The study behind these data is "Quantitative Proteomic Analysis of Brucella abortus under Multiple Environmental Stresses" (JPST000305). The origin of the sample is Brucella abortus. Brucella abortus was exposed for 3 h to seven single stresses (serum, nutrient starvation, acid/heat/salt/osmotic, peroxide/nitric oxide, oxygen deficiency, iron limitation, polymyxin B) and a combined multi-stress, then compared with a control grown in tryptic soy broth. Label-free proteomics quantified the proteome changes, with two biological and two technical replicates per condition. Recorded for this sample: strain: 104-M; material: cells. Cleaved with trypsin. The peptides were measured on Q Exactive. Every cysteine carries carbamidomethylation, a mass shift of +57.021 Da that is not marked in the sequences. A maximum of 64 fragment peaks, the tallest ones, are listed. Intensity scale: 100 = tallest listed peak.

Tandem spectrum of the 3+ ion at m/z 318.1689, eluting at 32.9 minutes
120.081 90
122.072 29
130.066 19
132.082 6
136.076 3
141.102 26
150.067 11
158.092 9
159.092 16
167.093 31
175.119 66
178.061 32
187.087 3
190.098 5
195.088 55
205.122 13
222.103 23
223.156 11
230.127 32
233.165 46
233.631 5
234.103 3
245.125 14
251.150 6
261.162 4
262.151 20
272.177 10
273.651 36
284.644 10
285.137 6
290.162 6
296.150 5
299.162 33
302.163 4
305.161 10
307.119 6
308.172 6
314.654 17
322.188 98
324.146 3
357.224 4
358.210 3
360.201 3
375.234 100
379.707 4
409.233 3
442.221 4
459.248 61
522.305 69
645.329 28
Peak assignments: 175.119: y1; 322.188: y2; 459.248: y3; 230.127: y3 2+; 645.329: y4; 379.707: y5 2+; 299.162: y6 3+; 195.088: b2; 308.172: b3; 158.092: y1-NH3; 305.161: y2-NH3; 442.221: y3-NH3; 314.654: y4-NH3 2+; 290.162: b3-H2O; 167.093: a2; 223.156: internal HL-CO; 251.150: internal HL; 285.137: internal HF; 296.150: internal WH-CO; 324.146: internal WH; 120.081: imm. F; 159.092: imm. W
Assignment: GHLWHFR
Probability correct: 0.99
Close rivals: n/a
Modifications: none
Theoretical neutral mass: 951.4828 Da
Intensity explained: 54%
Bonds covered: 6 of 6
Protein match: Valine--tRNA ligase (valS, Q57DG5)
Protein's organism: Brucella abortus